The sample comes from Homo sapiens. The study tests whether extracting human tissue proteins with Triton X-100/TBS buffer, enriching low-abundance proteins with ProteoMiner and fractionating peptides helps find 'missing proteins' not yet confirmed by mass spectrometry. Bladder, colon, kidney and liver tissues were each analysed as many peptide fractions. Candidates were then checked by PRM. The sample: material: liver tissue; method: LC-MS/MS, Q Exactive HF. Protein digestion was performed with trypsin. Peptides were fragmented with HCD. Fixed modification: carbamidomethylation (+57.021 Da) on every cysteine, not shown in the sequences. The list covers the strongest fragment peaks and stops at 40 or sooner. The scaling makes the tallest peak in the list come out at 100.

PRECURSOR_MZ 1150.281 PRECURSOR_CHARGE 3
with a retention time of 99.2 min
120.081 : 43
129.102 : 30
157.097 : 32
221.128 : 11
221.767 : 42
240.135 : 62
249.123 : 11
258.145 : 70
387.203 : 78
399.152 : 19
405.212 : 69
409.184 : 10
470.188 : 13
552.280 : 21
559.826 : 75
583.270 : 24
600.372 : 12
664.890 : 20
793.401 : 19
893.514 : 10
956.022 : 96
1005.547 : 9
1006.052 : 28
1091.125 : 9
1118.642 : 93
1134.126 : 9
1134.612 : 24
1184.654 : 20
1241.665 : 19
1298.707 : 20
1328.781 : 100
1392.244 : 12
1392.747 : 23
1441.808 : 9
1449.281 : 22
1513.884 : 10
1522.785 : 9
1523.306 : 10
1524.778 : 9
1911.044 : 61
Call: [Carbamyl]-LTFFNSTLNTSGLVPEGDALPIPGAHRPGVVTK
Certainty: fairly high
Alternative assignments: none in contention
Modified residues: carbamylation on the N-terminus
Elemental formula: C155H246N42O47
Order not fixed by the main ion series: S6-L8, S11-L13, P15-L20, P21-I22, P23-A25, H26-R27, P28-K33
Labelled peaks: 120.081 [imm. F]; 129.102 [a1]; 157.097 [b1]; 221.128 [TF-CO internal]; 240.135 [b2-H2O]; 249.123 [TF internal]; 258.145 [b2]; 387.203 [b3-H2O]; 399.152 [PEGD internal]; 405.212 [b3]; 409.184 [FFN internal]; 470.188 [PEGDA internal]; 552.280 [b4]; 559.826 [y11²⁺]; 583.270 [PEGDAL internal]; 600.372 [y6]; 664.890 [y13²⁺]; 893.514 [y8]; 956.022 [y19²⁺]; 1005.547 [y20²⁺]; 1118.642 [y11]; 1134.126 [y23²⁺]; 1184.654 [y24²⁺]; 1241.665 [y25²⁺]; 1328.781 [y13]; 1392.244 [y28²⁺]; 1392.747 [y28²⁺ M+1]; 1449.281 [y29²⁺]; 1522.785 [y30²⁺]; 1911.044 [y19]